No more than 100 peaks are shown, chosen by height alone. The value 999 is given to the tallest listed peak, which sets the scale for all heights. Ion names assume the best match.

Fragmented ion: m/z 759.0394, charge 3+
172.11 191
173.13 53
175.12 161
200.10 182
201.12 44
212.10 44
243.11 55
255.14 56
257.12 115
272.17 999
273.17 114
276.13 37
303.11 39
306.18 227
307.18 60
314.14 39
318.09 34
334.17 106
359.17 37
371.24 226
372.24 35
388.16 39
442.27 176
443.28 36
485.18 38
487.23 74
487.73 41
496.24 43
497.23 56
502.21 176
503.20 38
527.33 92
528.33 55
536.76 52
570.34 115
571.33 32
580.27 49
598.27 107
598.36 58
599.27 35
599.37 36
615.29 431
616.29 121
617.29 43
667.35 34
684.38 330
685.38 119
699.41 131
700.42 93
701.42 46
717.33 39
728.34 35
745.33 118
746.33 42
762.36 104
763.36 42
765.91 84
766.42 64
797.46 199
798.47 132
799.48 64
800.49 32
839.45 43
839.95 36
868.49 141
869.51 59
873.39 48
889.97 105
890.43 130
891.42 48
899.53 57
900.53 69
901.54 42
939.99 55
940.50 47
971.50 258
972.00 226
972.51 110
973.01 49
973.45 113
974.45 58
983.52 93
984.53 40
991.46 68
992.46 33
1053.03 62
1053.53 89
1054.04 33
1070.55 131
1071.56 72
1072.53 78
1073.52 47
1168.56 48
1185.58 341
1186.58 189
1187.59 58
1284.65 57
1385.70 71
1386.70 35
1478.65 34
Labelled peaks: 175.12 y1 +R | 272.17 y2 +P | 371.24 y3 +V | 442.27 y4 +A | 570.34 y5 +Q | 684.38 y6 +N | 797.46 y7 +L | 868.49 y8 +A | 983.52 y9 +D | 1070.55 y10 +S | 1185.58 y11 +D | 1284.65 y12 +V | 1385.70 y13 +T | 200.10 b2 +(cam)-AA | 257.12 b3 +G | 388.16 b4 +M | 502.21 b5 +N | 615.29 b6 +L | 762.36 b7 +F | 991.46 b9 +QT | 1478.65 b14 | 255.14 y2-NH3 | 667.35 y6-NH3 | 334.17 y6-NH3^2+ | 1053.53 y10-NH3 | 1168.56 y11-NH3 | 485.18 b5-NH3 | 598.27 b6-NH3 | 745.33 b7-NH3 | 873.39 b8-NH3 | 973.45 b9-H2O | 1072.53 b10-H2O | 172.11 a2 | 173.13 int(TV-CO) | 201.12 int(TV) | 243.11 int(NQ) | 276.13 int(FQ) | 303.11 int(GMN) | 314.14 int(NQA) | 318.09 int(DSD) | 273.17 y2 13C | 372.24 y3 13C | 443.28 y4 13C | 599.27 b6-NH3 13C | 616.29 b6 13C | 617.29 b6 13C2 | 685.38 y6 13C | 763.36 b7 13C | 798.47 y7 13C | 869.51 y8 13C | 974.45 b9-H2O 13C | 984.53 y9 13C | 992.46 b9 13C | 1071.56 y10 13C | 1073.52 b10-H2O 13C | 1186.58 y11 13C | 1187.59 y11 13C2 | 1386.70 y13 13C
Likeliest peptide: (cam)-AAGMNLFQTVDSDALNQAVPR (leaning, 65%)
Precursor neutral mass: 2274.096 Da

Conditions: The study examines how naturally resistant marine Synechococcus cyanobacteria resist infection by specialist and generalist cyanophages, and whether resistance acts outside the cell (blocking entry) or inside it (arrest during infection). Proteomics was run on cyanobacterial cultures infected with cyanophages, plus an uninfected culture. Experimental condition: organism: Synechococcus; treatment: cyanophage infection. Enzymatic digestion was performed using trypsin. The peptide ions were fragmented by HCD; the mass spectrometer was Q Exactive.